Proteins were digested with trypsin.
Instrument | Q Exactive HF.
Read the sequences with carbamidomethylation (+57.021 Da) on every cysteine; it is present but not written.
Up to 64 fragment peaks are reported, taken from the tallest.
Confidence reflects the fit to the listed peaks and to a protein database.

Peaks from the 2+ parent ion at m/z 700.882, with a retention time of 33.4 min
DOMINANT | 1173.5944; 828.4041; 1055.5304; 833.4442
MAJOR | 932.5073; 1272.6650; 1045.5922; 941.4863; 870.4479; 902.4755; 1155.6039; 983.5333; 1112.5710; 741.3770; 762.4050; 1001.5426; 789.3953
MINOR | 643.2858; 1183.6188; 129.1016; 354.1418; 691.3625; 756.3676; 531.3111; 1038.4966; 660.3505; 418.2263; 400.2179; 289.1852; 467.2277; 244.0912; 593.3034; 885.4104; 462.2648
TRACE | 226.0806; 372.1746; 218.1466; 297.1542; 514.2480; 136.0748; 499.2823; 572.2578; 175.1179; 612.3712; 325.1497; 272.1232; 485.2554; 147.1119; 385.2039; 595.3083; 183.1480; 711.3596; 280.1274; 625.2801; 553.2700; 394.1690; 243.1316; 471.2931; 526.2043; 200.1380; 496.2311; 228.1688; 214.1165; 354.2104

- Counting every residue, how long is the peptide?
  Length: 13 residues.

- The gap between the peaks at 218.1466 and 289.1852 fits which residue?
  The peaks are 71.0386 apart, matching alanine (A) with residue mass 71.0371.

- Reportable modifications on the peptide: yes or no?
  None to report.

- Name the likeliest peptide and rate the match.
  KVGDVLEEIEAAK (confidence 99%)

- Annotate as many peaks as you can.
  1173.5944	y11
1272.6650	y12
870.4479	b8
902.4755	y8
983.5333	b9
1112.5710	b10
1001.5426	y9
789.3953	y7
1183.6188	b11
129.1016	y1-18
531.3111	y5
660.3505	y6
418.2263	y4
400.2179	b4
289.1852	y3
372.1746	int(LEE)
218.1466	y2
499.2823	b5
612.3712	b6
272.1232	int(VGD)
485.2554	int(LEEI)
147.1119	y1
385.2039	int(GDVL)
243.1316	int(LE)
200.1380	y2-18
228.1688	b2

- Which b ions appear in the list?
  b2, b4, b5, b6, b8, b9, b10 and b11.